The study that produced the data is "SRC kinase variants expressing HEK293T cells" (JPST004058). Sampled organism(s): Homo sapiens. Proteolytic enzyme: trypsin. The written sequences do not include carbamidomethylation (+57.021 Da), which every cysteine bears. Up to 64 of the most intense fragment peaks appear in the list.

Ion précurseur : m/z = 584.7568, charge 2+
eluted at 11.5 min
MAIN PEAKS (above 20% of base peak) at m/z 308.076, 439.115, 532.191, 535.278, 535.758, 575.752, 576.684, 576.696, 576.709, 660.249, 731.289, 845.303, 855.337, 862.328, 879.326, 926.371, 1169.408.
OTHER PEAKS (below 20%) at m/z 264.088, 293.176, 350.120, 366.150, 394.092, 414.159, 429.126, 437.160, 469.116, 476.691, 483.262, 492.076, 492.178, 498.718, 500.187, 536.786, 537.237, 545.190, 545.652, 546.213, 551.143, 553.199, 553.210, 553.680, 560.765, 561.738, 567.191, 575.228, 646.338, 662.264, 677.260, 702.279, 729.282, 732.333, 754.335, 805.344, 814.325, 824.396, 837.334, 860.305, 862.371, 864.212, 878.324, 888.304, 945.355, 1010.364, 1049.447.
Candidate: ELAEY(+79.97)HQAK
Certainty: fairly high
Calculated mass: 1167.4962 Da
Precursor error: +2.5 ppm
Explained intensity: 12%
Protein's organism: Homo sapiens
Neutral mass: 1167.499 Da
Fragment matches:
483.262 → y4
855.337 → y6
926.371 → y7
837.334 → y6-H2O
535.758 → prec-H3PO4++
575.752 → prec-H2O++